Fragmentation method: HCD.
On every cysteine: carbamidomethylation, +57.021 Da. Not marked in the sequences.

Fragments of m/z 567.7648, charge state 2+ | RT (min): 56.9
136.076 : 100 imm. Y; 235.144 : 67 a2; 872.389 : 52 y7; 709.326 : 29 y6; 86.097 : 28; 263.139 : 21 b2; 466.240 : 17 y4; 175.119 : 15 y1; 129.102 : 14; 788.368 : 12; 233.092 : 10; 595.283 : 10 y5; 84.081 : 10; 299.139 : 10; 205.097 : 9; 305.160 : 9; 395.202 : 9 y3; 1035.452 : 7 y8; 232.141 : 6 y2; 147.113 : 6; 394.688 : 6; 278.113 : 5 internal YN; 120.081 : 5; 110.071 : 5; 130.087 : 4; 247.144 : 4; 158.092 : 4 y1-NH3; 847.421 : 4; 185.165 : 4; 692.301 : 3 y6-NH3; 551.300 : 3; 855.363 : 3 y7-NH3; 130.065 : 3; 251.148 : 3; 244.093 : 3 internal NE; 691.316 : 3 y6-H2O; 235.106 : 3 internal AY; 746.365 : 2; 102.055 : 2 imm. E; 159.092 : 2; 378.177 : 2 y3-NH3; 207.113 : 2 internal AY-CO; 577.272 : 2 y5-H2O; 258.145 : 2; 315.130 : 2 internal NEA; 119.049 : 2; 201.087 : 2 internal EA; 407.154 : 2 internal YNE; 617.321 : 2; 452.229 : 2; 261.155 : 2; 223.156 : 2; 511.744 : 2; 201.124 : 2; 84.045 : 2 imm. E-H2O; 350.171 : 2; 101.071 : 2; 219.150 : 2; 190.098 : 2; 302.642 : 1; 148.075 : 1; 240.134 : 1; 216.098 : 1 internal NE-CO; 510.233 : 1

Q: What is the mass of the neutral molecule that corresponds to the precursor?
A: The expression (m/z − 1.00728) × 2 evaluates to 1133.515 Da.

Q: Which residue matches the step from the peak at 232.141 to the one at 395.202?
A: Gap of 163.061 observed, consistent with residue mass 163.063 for tyrosine (Y).

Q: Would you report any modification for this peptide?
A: The answer is no.

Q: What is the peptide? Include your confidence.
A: VYYNEAYGR, 99%